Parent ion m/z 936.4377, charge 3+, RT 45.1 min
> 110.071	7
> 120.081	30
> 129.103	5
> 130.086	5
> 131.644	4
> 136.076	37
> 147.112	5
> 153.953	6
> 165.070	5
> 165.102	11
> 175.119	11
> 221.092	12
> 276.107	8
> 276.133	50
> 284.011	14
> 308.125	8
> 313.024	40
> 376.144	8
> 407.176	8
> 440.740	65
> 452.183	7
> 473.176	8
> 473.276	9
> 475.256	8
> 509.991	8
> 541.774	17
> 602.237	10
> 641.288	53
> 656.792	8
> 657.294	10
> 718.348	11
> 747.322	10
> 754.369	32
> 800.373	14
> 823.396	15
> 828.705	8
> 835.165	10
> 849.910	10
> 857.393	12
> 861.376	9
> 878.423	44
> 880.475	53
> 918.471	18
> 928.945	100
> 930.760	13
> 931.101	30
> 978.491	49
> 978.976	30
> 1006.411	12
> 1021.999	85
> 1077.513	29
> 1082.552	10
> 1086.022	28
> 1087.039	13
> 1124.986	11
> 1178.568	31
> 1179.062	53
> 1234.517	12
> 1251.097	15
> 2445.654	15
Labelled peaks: 136.076 Y immonium, 175.119 y1, 221.092 b2, 308.125 b3, 440.740 y6++, 452.183 b5, 541.774 y8++, 656.792 y10++, 657.294 y10++ isotope, 800.373 y13++, 849.910 y14++, 878.423 y15++, 880.475 y6, 928.945 y16++, 930.760 prec-NH3+++, 931.101 prec-NH3+++ isotope, 978.491 y17++, 1021.999 y18++, 1077.513 y19-NH3++, 1082.552 y8, 1086.022 y19++, 1178.568 y21++, 1179.062 y21++ isotope
Peptide candidates:
* YGSGSGQQSVTGVTSVDDSN(+0.98)SYWRIR	very high, 99%
Precursor mass error: +4.2 ppm
Matched intensity: 58%
Organism: Homo sapiens
Precursor neutral mass: 2806.291 Da

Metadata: Organism of origin: Homo sapiens. Proteolysis: trypsin. Ion dissociation was performed by HCD.